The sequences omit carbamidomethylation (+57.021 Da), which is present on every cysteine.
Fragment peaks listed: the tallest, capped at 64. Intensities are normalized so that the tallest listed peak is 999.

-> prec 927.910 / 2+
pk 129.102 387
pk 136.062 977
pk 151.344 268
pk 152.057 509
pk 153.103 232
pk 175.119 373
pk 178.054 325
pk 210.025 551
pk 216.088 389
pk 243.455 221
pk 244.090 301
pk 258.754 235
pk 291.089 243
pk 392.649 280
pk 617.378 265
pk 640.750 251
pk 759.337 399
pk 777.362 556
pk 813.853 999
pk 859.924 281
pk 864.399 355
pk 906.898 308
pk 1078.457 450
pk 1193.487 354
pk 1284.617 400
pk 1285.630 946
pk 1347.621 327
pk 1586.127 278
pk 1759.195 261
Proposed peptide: LDENGRFMDDEVVCR [highly likely]
Modifications: only the fixed ones; Formula: C75H119N23O28S2; Theoretical neutral mass: 1853.8036 Da; Matched intensity: 27%; Bond coverage: 4 of 14; Source protein: DNA-directed RNA polymerase subunit beta (rpoB, Q932F8); Organism: Staphylococcus aureus; Measured neutral mass: 1853.805 Da; Order not fixed by the main ion series: L1-D2, E3-D9, E11-C14
Assignments:
175.119: y1
777.362: y6
813.853: y13 2+
1078.457: b9
1193.487: b10
759.337: y6-H2O

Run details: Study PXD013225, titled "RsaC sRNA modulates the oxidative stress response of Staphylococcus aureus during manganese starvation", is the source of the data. The specimen is from Staphylococcus aureus. The study examines how the atypical small RNA RsaC of Staphylococcus aureus controls the oxidative stress response, manganese import and nutritional immunity. Label-free proteomics compared cytoplasmic proteins of tested strains grown for 6 h in BHI or in manganese-depleted (chelex-treated) BHI with or without added MnCl2. The sample: material: cytoplasmic proteins; method: label-free nanoLC-MS/MS. Peptides were generated by digestion with trypsin.